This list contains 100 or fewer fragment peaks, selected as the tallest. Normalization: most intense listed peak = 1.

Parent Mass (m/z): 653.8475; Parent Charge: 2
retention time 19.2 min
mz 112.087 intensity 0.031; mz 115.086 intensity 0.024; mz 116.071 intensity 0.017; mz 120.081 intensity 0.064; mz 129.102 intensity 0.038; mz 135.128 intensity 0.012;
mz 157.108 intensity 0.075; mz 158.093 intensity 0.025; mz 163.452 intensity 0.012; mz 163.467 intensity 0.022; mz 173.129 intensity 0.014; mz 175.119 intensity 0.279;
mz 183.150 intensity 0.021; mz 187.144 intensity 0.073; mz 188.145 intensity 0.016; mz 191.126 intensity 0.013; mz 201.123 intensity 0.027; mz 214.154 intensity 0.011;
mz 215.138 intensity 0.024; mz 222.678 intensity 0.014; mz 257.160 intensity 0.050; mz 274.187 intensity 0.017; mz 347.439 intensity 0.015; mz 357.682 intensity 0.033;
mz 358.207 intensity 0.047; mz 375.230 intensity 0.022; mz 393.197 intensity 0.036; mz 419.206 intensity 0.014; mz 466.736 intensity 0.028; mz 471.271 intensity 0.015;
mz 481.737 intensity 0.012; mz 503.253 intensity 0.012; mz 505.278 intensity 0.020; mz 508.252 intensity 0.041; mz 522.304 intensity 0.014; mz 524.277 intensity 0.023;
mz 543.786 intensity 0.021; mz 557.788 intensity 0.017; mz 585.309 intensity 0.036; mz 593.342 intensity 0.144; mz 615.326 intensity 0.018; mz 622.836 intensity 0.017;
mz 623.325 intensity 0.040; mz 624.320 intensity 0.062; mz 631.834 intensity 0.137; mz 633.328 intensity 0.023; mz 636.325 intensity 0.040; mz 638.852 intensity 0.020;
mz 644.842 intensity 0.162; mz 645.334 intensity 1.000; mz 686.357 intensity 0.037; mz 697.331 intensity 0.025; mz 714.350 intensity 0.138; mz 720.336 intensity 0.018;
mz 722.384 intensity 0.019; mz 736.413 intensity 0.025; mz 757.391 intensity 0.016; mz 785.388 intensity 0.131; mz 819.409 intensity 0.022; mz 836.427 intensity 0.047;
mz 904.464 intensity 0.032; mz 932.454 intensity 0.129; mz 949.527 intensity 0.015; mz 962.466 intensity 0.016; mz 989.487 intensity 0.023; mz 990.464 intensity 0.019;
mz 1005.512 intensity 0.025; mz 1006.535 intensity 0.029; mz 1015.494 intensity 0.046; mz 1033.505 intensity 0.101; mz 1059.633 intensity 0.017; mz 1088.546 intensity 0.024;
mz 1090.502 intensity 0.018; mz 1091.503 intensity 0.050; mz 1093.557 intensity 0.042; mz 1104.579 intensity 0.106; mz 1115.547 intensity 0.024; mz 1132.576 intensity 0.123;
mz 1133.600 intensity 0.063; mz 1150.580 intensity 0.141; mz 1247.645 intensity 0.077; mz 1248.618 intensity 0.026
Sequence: RGSGINEAFTVR
Assignment confidence: 0.99
Modified residues: none
Chemical formula: C55H91N19O18
Precursor error: +1.1 ppm
Share of listed intensity explained: 76%
Protein's organism: Akkermansia muciniphila
Observed mass: 1305.680 Da
Labelled peaks: 175.119 is y1; 274.187 is y2; 375.230 is y3; 522.304 is y4; 593.342 is y5; 722.384 is y6; 836.427 is y7; 949.527 is y8; 1006.535 is y9; 1093.557 is y10; 1150.580 is y11; 471.271 is b5; 585.309 is b6; 714.350 is b7; 357.682 is b7^2; 785.388 is b8; 393.197 is b8^2; 932.454 is b9; 466.736 is b9^2; 1033.505 is b10; 1132.576 is b11; 157.108 is y1-H2O; 158.093 is y1-NH3; 257.160 is y2-NH3; 358.207 is y3-NH3; 505.278 is y4-NH3; 819.409 is y7-NH3; 989.487 is y9-NH3; 697.331 is b7-NH3; 1015.494 is b10-H2O; 508.252 is b10-H2O^2; 1115.547 is b11-NH3; 557.788 is b11-H2O^2; 686.357 is a7; 757.391 is a8; 904.464 is a9; 1005.512 is a10; 1104.579 is a11; 644.842 is p-H2O^2; 645.334 is p-NH3^2; 173.129 is int TV-CO; 201.123 is int TV; 112.087 is immonium R-NH3; 120.081 is immonium F

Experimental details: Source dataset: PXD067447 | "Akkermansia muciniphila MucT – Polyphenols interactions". Taxonomy: Akkermansia muciniphila ATCC BAA-835. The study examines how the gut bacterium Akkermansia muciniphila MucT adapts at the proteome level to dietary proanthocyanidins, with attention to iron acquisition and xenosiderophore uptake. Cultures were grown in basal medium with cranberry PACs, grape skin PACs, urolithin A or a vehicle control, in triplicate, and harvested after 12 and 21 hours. The sample: strain: MucT (ATCC BAA-835); material: cells; medium: basal medium; treatment: vehicle control; time: 21 h. Enzymatic digestion was performed using trypsin. Spectra from Orbitrap Exploris 480, fragmentation method HCD.